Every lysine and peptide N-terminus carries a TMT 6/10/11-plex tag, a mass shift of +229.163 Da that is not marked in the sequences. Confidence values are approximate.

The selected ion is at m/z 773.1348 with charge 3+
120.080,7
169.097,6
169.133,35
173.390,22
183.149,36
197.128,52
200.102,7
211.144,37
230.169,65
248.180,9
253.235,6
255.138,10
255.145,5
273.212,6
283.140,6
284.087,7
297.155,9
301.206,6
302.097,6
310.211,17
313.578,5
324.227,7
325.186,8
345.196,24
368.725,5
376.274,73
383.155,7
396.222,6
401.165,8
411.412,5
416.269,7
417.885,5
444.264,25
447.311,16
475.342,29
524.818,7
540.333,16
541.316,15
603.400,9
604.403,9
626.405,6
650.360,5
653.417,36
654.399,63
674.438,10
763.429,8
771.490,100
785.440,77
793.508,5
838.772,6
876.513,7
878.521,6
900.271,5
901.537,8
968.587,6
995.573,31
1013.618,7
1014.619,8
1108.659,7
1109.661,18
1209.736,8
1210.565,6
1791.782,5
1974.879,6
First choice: DVPIMPLLPVIEPAQVK 99%
Precursor mass error: -3.1 ppm; Explained intensity: 72%; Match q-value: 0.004; Taxon: Drosophila melanogaster; Precursor neutral mass: 2316.383 Da; Order not shown by the fragments: P6-L7, P9-V10, I11-E12
Assignments:
* 376.274 = y(1)
* 475.342 = y(2)
* 603.400 = y(3)
* 674.438 = y(4)
* 771.490 = y(5)
* 1013.618 = y(7)
* 1209.736 = y(9)
* 345.196 = b(1)
* 444.264 = b(2)
* 541.316 = b(3)
* 654.399 = b(4)
* 785.440 = b(5)
* 995.573 = b(7)
* 1108.659 = b(8)
* 416.269 = a(2)
* 626.405 = a(4)
* 169.097 = int(PA)
* 169.133 = int(VP-28)
* 183.149 = int(PI-28)
* 197.128 = int(VP)
* 200.102 = int(AQ)
* 211.144 = int(PI)
* 297.155 = int(PAQ)
* 310.211 = int(VPI)
* 324.227 = int(PLL)
* 396.222 = int(PAQV)
* 230.169 = tag ion
* 1014.619 = y(7) M+1

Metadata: In terms of species, the sample is from Drosophila melanogaster. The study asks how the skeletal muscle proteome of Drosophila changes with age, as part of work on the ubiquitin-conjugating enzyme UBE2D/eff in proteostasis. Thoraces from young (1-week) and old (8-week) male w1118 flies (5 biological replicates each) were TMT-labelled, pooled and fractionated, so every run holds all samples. The enzyme used for digestion was trypsin. Peptides were fragmented with HCD and the spectra were recorded on Orbitrap Fusion.